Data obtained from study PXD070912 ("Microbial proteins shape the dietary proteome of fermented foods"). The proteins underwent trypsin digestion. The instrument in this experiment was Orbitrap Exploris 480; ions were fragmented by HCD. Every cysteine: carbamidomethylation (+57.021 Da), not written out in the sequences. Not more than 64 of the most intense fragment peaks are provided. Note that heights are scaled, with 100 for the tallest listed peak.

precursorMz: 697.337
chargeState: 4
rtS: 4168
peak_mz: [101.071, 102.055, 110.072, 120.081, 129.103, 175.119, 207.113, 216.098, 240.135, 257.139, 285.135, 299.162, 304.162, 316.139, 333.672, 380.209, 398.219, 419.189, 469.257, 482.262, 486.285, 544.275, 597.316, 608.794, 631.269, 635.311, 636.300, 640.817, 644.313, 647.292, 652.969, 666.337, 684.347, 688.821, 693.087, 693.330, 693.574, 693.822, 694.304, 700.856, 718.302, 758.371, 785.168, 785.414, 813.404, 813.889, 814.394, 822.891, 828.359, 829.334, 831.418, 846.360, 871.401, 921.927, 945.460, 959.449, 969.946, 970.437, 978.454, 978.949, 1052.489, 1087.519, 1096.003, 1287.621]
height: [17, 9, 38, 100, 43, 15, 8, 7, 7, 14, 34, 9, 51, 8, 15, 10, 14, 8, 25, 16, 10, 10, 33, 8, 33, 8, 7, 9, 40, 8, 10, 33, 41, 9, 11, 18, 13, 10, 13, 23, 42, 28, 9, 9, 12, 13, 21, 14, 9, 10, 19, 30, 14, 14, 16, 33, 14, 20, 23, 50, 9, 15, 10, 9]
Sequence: HFLAQSFNT(-18.01)NEDIAEKLQSPDDER (likely); else HFLAQSFNTNE(-18.01)DIAEKLQSPDDER (long shot)
Measured neutral mass: 2785.319 Da
Labelled peaks (top candidate): imm. F 120.081, y2 304.162, y17^2+ isotope 978.949, y6 718.302, b6 684.347, y11^2+ 644.313, imm. H 110.072, b2 285.135, b5 597.316, y8 959.449, b6-18 666.337, y5 631.269, y7 846.360, y13^2+ 758.371, b4 469.257, y17^2+ 978.454, y12^2+ 700.856, b7-17 814.394, b7 831.418, imm. Q 101.071, b8 945.460, b6-18^2+ 333.672, y1 175.119, b3 398.219, b23^3+ 871.401, a2 257.139, y14^2+ 822.891, y17-17^2+ 969.946, y14-18^2+ 813.889, b7-18 813.404, y9^2+ 544.275, b3-18 380.209, y7-17 829.334, imm. E 102.055, y11 1287.621, b5^2+ 299.162, y3 419.189, y10^2+ 608.794, y5^2+ 316.139, y11-18^2+ 635.311, int. QS 216.098, b11^2+ 636.300